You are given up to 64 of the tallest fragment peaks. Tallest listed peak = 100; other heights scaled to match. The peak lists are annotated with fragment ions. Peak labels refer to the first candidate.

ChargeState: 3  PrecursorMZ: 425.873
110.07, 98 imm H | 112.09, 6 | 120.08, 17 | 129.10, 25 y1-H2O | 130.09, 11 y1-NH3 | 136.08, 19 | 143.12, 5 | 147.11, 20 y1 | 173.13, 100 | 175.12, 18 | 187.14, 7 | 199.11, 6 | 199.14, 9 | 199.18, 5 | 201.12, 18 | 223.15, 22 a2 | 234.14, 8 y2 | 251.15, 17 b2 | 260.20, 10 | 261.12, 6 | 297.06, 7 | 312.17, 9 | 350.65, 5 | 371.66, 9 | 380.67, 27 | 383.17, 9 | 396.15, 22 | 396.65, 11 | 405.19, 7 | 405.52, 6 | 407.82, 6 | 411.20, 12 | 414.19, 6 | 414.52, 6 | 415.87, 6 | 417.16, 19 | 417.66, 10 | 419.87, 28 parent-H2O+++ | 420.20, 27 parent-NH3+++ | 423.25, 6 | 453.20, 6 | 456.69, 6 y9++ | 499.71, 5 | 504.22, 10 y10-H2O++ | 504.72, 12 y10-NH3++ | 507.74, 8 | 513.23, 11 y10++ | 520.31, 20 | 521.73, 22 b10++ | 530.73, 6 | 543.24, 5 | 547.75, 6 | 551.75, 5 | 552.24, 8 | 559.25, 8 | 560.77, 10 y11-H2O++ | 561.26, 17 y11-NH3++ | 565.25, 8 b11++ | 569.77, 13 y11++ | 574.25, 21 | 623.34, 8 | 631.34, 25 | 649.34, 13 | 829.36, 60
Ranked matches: {"HLIPAANTGESK + a calcium ion in place of two protons (+37.947 Da) (site open)": 0.30}
Observed mass: 1274.597 Da

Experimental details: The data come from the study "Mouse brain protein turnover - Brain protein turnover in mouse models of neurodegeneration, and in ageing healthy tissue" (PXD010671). Derived from Mus musculus. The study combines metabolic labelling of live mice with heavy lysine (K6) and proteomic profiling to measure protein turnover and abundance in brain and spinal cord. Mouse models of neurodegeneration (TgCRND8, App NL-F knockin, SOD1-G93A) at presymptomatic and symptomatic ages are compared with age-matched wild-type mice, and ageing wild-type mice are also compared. Mice fed 13C6-lysine diet for 6-8 days; tissue fractionated, proteins detergent-extracted, SDS-PAGE, 16 gel slices in-gel trypsin digested; nanoLC C18 120 min gradient, Q Exactive Plus DDA HCD; SILAM turnover and label-free quantification in MaxQuant. The sample: medium: heavy lysine (13C6-lysine) diet. Peptides were produced with trypsin as the protease. Fragmentation was done with HCD.